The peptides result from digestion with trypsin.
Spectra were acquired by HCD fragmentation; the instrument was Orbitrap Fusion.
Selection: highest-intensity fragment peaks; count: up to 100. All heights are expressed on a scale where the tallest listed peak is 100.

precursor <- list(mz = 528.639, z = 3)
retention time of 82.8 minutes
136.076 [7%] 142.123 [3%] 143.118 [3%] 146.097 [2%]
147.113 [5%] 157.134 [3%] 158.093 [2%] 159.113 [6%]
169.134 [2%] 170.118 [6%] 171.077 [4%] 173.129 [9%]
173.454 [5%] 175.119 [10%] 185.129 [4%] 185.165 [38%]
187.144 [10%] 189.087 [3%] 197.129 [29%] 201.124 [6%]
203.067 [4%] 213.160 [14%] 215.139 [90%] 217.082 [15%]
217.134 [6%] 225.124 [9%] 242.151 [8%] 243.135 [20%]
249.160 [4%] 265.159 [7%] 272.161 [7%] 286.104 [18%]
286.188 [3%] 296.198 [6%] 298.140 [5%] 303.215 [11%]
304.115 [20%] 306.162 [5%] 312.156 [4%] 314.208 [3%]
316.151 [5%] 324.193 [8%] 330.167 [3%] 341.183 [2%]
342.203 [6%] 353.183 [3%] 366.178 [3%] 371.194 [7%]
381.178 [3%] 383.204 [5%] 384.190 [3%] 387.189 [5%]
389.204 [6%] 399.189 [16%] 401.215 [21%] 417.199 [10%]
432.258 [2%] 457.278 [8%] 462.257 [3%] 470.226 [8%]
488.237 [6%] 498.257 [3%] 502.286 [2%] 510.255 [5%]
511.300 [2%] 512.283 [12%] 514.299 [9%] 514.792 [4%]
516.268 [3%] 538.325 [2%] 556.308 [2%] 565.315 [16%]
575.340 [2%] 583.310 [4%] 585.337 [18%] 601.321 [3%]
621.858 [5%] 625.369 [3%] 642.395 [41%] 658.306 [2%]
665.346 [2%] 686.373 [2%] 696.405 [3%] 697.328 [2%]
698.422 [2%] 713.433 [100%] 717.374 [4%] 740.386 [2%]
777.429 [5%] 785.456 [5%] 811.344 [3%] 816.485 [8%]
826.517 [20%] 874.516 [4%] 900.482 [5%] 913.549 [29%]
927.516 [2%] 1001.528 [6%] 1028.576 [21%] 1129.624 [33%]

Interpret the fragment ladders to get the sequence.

With a charge of 3+, the precursor at m/z 528.639 amounts to 1582.895 Da as a neutral molecule.

y fragments, read from the C-terminus, starting with one water and one proton (19.018):
y1 147.113: +128.095 = K
y2 303.215: +156.102 = R
y3 432.258: +129.043 = E
y5 642.395: +210.137 = possibly L/I + P
y6 713.433: +71.038 = A
y7 826.517: +113.084 = L/I
y8 913.549: +87.032 = S
y9 1028.576: +115.027 = D
y10 1129.624: +101.048 = T
Delta mass, final y ion to intact peptide (MH+): 454.28 = residues left unassigned

The b series is read from the N-terminus and starts from a proton (1.007):
b2 243.135: +242.128 = possibly E + L/I, or K + N
b3 342.203: +99.068 = V

From b 342.203, y 1129.624 and the neutral mass: 113.08 = L/I

Result: [242.128 Da]VLTDSLA[210.137 Da]ERK, incomplete where a mass is shown. Read L as L or I.

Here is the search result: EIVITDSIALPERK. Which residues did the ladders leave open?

242.128 Da is EI, whose residues add up to 242.127.
210.137 Da is LP, whose residues add up to 210.137.
Total: 1582.893 Da calculated, 1582.895 Da from the precursor.

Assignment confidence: 99%
Peak annotations: 147.113 y1, 303.215 y2, 432.258 y3, 265.159 y4++, 642.395 y5, 713.433 y6, 826.517 y7, 913.549 y8, 457.278 y8++, 1028.576 y9, 514.792 y9++, 1129.624 y10, 565.315 y10++, 621.858 y11++, 243.135 b2, 342.203 b3, 286.188 y2-NH3, 511.300 y4-H2O, 512.283 y4-NH3, 625.369 y5-NH3, 696.405 y6-NH3, 556.308 y10-H2O++, 225.124 b2-H2O, 324.193 b3-H2O, 538.325 b5-H2O, 740.386 b7-H2O, 215.139 a2, 314.208 a3, 157.134 int(IA-CO), 173.129 int(SI-CO), 185.129 int(IA), 185.165 int(IV-CO), 189.087 int(TD-CO), 201.124 int(SI), 203.067 int(DS), 213.160 int(IV), 217.082 int(TD), 272.161 int(SIA), 286.104 int(TDS-H2O), 298.140 int(DSI-H2O), 304.115 int(TDS), 312.156 int(ITD-H2O), 316.151 int(DSI), 330.167 int(ITD), 383.204 int(PER), 387.189 int(DSIA), 417.199 int(ITDS)